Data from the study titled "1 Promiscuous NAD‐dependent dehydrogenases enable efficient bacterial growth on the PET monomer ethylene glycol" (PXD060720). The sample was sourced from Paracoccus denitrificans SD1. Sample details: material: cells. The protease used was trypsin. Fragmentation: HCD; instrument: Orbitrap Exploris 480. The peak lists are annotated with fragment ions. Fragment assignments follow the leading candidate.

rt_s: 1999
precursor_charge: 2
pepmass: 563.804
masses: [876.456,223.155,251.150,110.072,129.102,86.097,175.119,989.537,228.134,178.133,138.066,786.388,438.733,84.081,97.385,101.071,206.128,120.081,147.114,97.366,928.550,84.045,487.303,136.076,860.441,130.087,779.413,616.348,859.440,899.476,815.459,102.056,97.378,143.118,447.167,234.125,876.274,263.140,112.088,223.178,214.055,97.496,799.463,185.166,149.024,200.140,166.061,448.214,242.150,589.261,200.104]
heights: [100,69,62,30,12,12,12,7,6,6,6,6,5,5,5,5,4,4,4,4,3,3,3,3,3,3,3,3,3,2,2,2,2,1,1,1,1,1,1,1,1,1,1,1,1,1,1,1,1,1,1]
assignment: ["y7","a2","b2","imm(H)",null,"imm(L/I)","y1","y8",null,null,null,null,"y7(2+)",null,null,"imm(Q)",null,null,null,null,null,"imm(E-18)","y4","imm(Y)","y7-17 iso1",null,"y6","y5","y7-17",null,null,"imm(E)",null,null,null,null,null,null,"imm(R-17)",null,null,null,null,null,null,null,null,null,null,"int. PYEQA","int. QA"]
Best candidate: HLPYEQALR, near certain
Elemental formula: C51H79N15O14
Calculated monoisotopic mass: 1125.5931 Da
Explained intensity: 78%
Protein match: 16S rRNA m(2)G 1207 methyltransferase (Pden_1755, A1B2V8)
Location: 293-301
Measured neutral mass: 1125.593 Da
Order not fixed by the main ion series: Q6-L8